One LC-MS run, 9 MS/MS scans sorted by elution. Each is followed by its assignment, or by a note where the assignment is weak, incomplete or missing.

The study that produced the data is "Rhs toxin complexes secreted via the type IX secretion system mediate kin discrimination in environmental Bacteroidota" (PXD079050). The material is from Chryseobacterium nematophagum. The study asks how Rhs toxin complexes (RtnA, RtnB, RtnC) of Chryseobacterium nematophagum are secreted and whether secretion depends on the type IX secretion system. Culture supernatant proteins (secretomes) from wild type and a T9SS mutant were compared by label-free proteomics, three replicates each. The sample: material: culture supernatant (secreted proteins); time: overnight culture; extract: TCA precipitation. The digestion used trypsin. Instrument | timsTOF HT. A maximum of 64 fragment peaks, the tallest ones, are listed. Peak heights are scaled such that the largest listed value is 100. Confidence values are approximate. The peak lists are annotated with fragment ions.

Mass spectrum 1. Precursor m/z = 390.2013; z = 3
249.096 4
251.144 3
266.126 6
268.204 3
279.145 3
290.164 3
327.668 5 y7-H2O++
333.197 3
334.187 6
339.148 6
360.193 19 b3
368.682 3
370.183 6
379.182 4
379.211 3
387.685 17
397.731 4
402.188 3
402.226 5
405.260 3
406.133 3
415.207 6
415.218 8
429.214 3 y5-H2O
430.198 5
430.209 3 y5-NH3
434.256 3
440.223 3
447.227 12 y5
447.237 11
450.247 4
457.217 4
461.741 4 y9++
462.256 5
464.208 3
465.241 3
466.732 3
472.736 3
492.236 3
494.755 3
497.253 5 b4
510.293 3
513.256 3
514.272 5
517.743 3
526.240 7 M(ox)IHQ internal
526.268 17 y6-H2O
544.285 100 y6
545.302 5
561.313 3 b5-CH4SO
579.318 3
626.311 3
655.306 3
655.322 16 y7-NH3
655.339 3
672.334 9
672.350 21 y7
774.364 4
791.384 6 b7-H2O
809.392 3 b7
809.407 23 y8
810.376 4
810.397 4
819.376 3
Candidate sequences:
1) VM(ox)IHQPSGGAR	near certain, 99%
Formula: C48H81N17O15S; Protein match: ATP-dependent Clp protease proteolytic subunit (clpP, A0A3M7L7G1); Position in protein: 151-161; Order taken from the database: V1-M2, G8-R11

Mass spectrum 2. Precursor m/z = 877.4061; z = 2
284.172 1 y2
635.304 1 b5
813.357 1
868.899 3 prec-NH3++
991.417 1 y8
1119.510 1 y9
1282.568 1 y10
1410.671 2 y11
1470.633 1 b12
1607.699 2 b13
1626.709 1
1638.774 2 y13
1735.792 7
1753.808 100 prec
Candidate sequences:
1) DLDKYKEGEYNDHK	very likely, 90%
Formula: C76H112N20O28; Order taken from the database: L2-D3, E7-D12

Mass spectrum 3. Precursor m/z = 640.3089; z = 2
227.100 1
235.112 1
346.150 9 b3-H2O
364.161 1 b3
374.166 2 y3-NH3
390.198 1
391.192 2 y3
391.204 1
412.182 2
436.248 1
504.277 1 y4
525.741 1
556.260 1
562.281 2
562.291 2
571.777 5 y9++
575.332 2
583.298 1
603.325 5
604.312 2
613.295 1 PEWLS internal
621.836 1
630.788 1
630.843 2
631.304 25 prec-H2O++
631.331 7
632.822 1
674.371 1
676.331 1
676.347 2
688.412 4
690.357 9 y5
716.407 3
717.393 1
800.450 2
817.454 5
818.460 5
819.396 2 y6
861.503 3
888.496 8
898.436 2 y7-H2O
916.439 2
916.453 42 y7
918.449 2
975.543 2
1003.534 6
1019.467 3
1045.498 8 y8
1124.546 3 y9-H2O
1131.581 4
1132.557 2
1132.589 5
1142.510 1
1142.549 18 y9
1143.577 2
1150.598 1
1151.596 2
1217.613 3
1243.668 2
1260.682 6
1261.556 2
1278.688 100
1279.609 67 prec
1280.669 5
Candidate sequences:
1) HPEPEWLSER	near certain, 99%
Formula: C57H82N16O18; Order taken from the database: S8-R10
Looks chimeric with: RVEFAITANEK (2+), giving y3 390.198, y5 562.281, b5 603.325, b6 716.407, b7 817.454, b8 888.496, b10 1131.581

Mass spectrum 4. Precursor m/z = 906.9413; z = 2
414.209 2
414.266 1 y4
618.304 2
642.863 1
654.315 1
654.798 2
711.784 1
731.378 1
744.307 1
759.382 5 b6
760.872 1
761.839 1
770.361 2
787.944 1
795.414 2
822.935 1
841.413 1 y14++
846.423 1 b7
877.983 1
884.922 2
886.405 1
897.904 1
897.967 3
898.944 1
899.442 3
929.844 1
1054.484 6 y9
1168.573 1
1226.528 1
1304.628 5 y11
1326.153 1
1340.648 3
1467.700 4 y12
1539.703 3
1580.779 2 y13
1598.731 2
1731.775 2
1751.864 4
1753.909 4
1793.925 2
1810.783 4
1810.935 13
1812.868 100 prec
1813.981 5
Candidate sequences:
1) MTIYHLSTEC(cam)YPVAK	very likely, 90%
Formula: C81H125N19O24S2; Protein match: Glycogen synthase (glgA, A0A3M7TH12); Position in protein: 1-15; Order taken from the database: H5-L6, T8-Y11, P12-K15

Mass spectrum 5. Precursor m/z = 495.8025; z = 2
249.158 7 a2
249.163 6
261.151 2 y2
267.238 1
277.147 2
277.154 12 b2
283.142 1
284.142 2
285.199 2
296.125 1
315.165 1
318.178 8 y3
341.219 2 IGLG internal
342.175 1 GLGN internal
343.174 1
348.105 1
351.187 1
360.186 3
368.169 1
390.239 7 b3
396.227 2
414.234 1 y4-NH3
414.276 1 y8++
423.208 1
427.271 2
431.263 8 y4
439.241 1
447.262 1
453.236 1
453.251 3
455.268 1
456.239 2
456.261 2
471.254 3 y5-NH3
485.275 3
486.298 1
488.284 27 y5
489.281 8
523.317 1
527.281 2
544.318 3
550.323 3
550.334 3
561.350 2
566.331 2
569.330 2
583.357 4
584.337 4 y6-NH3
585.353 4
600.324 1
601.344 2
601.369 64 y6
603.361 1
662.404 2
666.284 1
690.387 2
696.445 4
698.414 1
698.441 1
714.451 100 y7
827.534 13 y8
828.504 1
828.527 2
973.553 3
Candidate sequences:
1) YLIIGLGNK	near certain, 99%
Formula: C47H79N11O12; Protein match: Peptidyl-tRNA hydrolase (pth, A0A3M7LHF1); Position in protein: 3-11; Order taken from the database: N8-K9

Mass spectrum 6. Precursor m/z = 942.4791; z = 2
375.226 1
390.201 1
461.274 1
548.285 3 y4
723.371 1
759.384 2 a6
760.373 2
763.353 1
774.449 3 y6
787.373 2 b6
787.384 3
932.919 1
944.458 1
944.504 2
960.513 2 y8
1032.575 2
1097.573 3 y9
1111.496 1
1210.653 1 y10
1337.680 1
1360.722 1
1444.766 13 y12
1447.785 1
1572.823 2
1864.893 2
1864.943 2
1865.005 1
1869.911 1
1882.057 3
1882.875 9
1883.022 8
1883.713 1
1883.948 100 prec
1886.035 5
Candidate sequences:
1) YFEPHLHADLLPEFR	very likely, 90%
Formula: C90H126N22O23; Protein match: Urocanate hydratase (hutU, A0A3M7TKG7); Position in protein: 50-64; Order taken from the database: Y1-E3, P4-H5, A8-D9, P12-R15

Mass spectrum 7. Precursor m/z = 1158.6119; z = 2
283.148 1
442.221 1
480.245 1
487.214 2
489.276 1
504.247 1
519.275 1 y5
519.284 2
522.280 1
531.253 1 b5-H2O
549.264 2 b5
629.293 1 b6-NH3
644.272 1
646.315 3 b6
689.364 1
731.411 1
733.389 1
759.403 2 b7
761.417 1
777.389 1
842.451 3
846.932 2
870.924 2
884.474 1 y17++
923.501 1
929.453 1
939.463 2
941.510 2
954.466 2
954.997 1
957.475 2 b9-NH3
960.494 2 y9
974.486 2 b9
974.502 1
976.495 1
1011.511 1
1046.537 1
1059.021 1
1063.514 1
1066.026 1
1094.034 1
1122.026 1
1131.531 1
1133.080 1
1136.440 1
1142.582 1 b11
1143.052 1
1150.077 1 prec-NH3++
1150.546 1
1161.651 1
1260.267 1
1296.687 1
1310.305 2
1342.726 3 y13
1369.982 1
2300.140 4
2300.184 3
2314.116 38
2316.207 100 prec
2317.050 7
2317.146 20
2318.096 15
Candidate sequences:
1) LGTYNPITNPATIDLNVDSAVK	very likely, 90%
Formula: C102H166N26O35; Protein match: Small ribosomal subunit protein bS16 (rpsP, A0A3M7LAQ3); Position in protein: 37-58; Order taken from the database: L1-N5, T8-N9, P10-A11, T12-I13, D14-V17, D18-K22

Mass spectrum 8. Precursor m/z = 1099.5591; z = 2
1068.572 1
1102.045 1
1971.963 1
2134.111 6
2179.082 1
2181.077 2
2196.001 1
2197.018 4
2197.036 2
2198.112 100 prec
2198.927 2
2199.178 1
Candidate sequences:
1) DKVIM(ox)PTEAM(ox)VLNTFESIK	toss-up, 60%

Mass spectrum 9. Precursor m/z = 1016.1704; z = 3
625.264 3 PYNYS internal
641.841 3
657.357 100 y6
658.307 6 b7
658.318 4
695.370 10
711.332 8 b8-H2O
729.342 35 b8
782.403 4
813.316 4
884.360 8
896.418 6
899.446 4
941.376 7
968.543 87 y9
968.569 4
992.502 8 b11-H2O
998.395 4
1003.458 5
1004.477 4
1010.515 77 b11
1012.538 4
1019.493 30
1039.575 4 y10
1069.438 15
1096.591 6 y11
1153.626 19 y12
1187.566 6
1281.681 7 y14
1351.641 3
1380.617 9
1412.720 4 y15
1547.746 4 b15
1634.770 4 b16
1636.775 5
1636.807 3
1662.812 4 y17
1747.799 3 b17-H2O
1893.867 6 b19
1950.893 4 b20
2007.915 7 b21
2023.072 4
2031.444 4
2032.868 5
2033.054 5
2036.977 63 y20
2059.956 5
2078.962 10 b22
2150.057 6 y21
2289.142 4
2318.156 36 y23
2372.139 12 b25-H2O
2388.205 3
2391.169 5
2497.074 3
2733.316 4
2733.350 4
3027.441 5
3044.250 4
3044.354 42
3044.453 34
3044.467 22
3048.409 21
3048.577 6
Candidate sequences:
1) DISPGSTAPAIPYNYSMGAGGAPTIPLQDGK	very likely, 90%
Formula: C134H208N34O45S; Protein match: Uncharacterized protein (D1632_06175, A0A3M7LB10); Position in protein: 50-80; Order taken from the database: D1-T7, P9-A10, P12-N14, G18-A19, P23-I25, P26-K31